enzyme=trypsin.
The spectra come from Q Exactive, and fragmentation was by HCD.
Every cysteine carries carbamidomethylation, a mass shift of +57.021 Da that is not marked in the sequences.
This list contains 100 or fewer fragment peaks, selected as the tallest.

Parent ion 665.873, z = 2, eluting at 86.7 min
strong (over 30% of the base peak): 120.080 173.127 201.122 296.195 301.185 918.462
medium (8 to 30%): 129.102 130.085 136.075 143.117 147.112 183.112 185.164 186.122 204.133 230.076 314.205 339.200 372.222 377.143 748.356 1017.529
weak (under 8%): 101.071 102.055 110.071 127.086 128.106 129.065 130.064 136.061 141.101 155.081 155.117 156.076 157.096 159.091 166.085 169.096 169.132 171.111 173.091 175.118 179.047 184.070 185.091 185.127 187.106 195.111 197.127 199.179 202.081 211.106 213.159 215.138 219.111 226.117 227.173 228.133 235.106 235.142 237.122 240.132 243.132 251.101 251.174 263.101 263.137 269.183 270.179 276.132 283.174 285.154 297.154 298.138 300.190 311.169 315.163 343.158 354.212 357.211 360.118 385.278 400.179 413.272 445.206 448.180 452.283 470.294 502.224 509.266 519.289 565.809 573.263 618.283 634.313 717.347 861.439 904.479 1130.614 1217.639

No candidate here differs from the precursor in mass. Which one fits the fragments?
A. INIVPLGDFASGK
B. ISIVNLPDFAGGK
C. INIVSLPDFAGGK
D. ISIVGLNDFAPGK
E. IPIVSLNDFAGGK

Option: D; peptide: ISIVGLNDFAPGK.

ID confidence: near certain
Peaks accounted for: 120.080 [Imm-F], 127.086 [internal-PG-CO], 129.102 [y1-H2O], 130.085 [y1-NH3], 141.101 [internal-AP-CO], 143.117 [internal-GL-CO], 147.112 [y1], 155.081 [internal-PG], 157.096 [internal-VG], 169.096 [internal-AP], 171.111 [internal-GL], 173.127 [a2], 183.112 [b2-H2O], 185.164 [internal-IV-CO], 186.122 [y2-H2O], 187.106 [y2-NH3], 201.122 [b2], 202.081 [internal-ND-CO], 204.133 [y2], 213.159 [internal-IV], 219.111 [internal-FA], 226.117 [internal-APG], 228.133 [internal-LN], 230.076 [internal-ND], 235.106 [internal-DF-CO], 263.101 [internal-DF], 270.179 [internal-IVG], 283.174 [y3-H2O], 285.154 [internal-GLN], 296.195 [b3-H2O], 300.190 [internal-SIV], 301.185 [y3], 314.205 [b3], 343.158 [internal-LND], 354.212 [y4-H2O], 357.211 [internal-SIVG], 372.222 [y4], 377.143 [internal-NDF], 385.278 [a4], 400.179 [internal-GLND], 413.272 [b4], 448.180 [internal-NDFA], 452.283 [b5-H2O], 470.294 [b5], 509.266 [y10 2+], 519.289 [y5], 565.809 [y11 2+], 634.313 [y6], 748.356 [y7], 861.439 [y8], 918.462 [y9], 1017.529 [y10], 1130.614 [y11], 1217.639 [y12]